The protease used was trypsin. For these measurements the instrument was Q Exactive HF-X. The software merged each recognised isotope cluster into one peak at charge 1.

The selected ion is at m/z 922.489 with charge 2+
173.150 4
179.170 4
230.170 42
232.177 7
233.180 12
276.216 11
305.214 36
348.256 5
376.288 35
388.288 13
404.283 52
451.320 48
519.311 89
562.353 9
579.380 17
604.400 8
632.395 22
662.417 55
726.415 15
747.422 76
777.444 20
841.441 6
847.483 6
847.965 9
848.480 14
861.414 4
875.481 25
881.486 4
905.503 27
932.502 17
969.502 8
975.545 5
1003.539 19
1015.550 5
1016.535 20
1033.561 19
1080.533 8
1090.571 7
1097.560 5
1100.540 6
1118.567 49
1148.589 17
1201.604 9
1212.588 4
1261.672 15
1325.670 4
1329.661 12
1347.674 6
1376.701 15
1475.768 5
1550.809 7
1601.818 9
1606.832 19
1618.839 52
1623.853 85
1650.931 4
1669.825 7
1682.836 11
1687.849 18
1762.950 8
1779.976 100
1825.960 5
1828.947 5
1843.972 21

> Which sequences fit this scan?
1. (+304.21)-VDIDQGADM(+15.99)QK(+304.21) | 0.99

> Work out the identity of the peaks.
451.320 (y1); 579.380 (y2); 726.415 (y3); 841.441 (y4); 969.502 (y6); 1097.560 (y7); 1212.588 (y8); 1325.670 (y9); 404.283 (b1); 519.311 (b2); 632.395 (b3); 747.422 (b4); 875.481 (b5); 932.502 (b6); 1003.539 (b7); 1118.567 (b8); 562.353 (y2-17); 662.417 (y3-64); 777.444 (y4-64); 848.480 (y5-64); 905.503 (y6-64); 1033.561 (y7-64); 1080.533 (y7-17); 1148.589 (y8-64); 1261.672 (y9-64); 1376.701 (y10-64); 1201.604 (b9-64); 1329.661 (b10-64); 376.288 (a1); 604.400 (a3); 847.483 (a5); 975.545 (a7); 1090.571 (a8); 1843.972 (precursor); 305.214 (tag ion)

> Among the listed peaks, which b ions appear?
b1, b2, b3, b4, b5, b6, b7 and b8.

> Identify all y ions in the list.
y1, y2, y3, y4, y6, y7, y8 and y9.

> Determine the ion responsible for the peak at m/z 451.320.
m/z 451.320 is y1: the last residue (K), charge 1+.

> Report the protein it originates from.
Integrin alpha-7 (ITGA7, Q13683), residues 106 to 116.